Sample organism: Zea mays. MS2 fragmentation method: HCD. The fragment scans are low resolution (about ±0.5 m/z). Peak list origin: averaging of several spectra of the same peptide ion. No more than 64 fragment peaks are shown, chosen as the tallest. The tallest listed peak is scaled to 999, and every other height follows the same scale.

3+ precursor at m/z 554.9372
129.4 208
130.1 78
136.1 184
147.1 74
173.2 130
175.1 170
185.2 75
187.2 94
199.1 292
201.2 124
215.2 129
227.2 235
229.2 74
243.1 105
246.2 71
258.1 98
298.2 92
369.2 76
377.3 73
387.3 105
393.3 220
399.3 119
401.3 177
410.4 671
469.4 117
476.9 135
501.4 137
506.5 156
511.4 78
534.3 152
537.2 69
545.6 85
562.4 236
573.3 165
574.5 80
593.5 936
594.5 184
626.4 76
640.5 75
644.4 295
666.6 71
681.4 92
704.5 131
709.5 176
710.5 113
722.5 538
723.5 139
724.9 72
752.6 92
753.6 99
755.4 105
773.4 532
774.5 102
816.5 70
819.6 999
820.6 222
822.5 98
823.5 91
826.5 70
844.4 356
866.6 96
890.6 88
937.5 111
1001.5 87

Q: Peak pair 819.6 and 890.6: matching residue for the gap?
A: The gap is 71.0, which matches alanine (A), residue mass 71.0.

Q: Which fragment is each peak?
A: 175.1 is y1, 229.2 is y2-NH3, 246.2 is y2, 258.1 is b2, 369.2 is b3-H2O, 387.3 is b3 or b7++, 393.3 is y3, 410.4 is y7++, 506.5 is y4, 573.3 is b5, 574.5 is b5 M+1, 593.5 is y5, 594.5 is y5 M+1, 626.4 is b6-H2O, 644.4 is b6, 704.5 is y6-H2O, 709.5 is b13++, 722.5 is y6, 723.5 is y6 M+1, 755.4 is b7-H2O, 773.4 is b7, 774.5 is b7 M+1, 819.6 is y7, 820.6 is y7 M+1, 826.5 is b8-H2O, 844.4 is b8, 890.6 is y8

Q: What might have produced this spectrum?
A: {"KEEGEAEAPESLFAR": "almost certain, 99%"}

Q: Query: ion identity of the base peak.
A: m/z: 819.6 | Ion: y7 | Description: the last 7 residues (PESLFAR), charge 1+

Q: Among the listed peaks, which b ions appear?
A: b2, b5, b6, b7, b8 and b13.